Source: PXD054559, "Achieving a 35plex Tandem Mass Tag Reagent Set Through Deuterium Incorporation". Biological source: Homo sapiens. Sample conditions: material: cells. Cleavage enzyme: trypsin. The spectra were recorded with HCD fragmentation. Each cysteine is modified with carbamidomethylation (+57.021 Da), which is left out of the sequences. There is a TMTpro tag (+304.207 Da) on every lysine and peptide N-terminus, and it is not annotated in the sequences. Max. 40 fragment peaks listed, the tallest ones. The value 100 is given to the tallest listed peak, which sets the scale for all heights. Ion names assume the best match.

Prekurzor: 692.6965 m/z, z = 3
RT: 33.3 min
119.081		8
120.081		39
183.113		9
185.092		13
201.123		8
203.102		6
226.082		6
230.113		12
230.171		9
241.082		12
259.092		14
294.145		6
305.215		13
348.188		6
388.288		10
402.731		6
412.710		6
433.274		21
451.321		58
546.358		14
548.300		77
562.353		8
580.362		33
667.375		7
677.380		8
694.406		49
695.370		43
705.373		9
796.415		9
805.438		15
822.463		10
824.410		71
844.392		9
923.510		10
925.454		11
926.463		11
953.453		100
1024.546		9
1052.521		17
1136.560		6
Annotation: y1 +K at 451.32 | y2 +E at 580.36 | y3 +N at 694.41 | y4 +Q at 822.46 | y5 +T at 923.51 | b1 +Q at 433.27 | b2 +D at 548.30 | b3 +F at 695.37 | b4 +E at 824.41 | b5 +E at 953.45 | b6 +V at 1052.52 | y2-H2O at 562.35 | y3-NH3 at 677.38 | y4-NH3 at 805.44 | y4-H2O++ at 402.73 | a3 at 667.38 | a4 at 796.42 | a5 at 925.45 | int(VT-H2O) at 183.11 | int(TT-H2O) at 185.09 | int(VT) at 201.12 | int(TT) at 203.10 | int(TQ) at 230.11 | int(EE-H2O) at 241.08 | int(EE) at 259.09 | imm(F) at 120.08 | tag ion at 305.22 | a5 M+1 at 926.46
Possible sequences: {"QDFEEVTTQNEK": 0.99}
Modifications: only the fixed ones; Elemental formula: C77[13C]14H144N18[15N]4O32; Calculated mass: 2075.0668 Da; Precursor error: +0.4 ppm; Backbone bonds with an ion: 11 of 11; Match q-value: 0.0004; Protein's organism: Homo sapiens; Neutral mass: 2075.068 Da; Order taken from the database: none